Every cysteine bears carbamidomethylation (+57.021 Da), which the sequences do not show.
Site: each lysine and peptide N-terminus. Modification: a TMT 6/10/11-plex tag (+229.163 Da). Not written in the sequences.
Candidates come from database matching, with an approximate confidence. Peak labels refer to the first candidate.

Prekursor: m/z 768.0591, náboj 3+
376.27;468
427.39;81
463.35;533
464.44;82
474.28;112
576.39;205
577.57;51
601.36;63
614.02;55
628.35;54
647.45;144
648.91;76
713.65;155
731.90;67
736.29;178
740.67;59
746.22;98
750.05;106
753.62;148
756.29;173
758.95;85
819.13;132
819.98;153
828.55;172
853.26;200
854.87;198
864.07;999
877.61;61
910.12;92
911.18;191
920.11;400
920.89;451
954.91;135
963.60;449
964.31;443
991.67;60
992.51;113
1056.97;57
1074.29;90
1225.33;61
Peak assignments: 376.27 [y1], 427.39 [b7(2+)], 463.35 [y2], 464.44 [y2 isotope], 474.28 [b2], 576.39 [y3], 577.57 [y3 isotope], 628.35 [b4], 647.45 [y4], 713.65 [b13(2+)], 828.55 [b15(2+)], 854.87 [b16-H2O(2+)], 864.07 [b16(2+)], 877.61 [y6], 920.89 [b17(2+)], 954.91 [b18-H2O(2+)], 964.31 [b18(2+)]
Match: EDPGPGAGPSMAETEALSK
Estimated confidence: 99%
Chemical formula: C92[13C]8H162N22[15N]2O35S | Theoretical neutral mass: 2301.1564 Da | Precursor mass error: -0.4 ppm | Share of listed intensity explained: 58% | Bonds covered: 8 of 18 | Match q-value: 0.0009 | Neutral mass: 2301.155 Da

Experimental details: Species of origin: Homo sapiens. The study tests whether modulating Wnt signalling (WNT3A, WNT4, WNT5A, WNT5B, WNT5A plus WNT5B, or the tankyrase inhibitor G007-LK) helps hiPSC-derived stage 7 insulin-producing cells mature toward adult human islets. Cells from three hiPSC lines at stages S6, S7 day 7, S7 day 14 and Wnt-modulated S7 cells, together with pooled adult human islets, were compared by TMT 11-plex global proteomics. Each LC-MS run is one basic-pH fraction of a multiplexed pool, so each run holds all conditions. Experimental condition: run type: fraction series; material: hiPSC-derived pancreatic endocrine cells and adult pancreatic islets (mixed in TMT pool); extract: basic pH reversed-phase peptide fraction. Peptides were generated by digestion with trypsin. Acquisition details: instrument Orbitrap Fusion, fragmentation CID. Fragment m/z values are accurate only to about 0.5.